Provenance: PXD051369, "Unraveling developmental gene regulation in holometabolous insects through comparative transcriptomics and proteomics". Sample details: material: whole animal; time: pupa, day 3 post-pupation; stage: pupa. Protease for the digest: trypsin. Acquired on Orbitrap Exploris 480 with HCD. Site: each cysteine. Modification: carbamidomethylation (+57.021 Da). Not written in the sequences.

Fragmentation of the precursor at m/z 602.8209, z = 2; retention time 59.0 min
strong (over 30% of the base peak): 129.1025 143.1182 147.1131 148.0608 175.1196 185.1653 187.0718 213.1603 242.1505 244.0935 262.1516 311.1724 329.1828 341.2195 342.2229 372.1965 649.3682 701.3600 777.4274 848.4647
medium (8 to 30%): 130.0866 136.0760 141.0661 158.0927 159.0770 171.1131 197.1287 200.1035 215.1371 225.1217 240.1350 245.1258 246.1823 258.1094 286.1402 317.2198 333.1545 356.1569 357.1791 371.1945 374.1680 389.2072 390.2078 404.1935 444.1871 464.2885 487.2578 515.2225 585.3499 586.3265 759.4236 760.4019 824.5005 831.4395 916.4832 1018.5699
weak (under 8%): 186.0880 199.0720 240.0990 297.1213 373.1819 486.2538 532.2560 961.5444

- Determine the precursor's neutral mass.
  1203.627 Da, which is the difference m/z − 1.00728 multiplied by 2.

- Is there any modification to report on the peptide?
  No reportable modification.

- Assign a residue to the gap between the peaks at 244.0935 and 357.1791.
  Gap of 113.0856 observed, consistent with residue mass 113.0841 for leucine or isoleucine (L/I).

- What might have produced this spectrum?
  ADGLAQGQFAVK
ID confidence: 0.99

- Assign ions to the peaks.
  y1 at 147.1131 | y2 at 246.1823 | y3 at 317.2198 | y4 at 464.2885 | y6 at 649.3682 | y7 at 777.4274 | y8 at 848.4647 | y9 at 961.5444 | y10 at 1018.5699 | b2 at 187.0718 | b3 at 244.0935 | b4 at 357.1791 | y1-H2O at 129.1025 | y1-NH3 at 130.0866 | y7-NH3 at 760.4019 | y8-NH3 at 831.4395 | a2 at 159.0770 | a4 at 329.1828 | int GLA at 242.1505 | int DGL at 286.1402 | int GQF at 333.1545 | int GQFA at 404.1935

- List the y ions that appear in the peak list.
  y1, y2, y3, y4, y6, y7, y8, y9 and y10.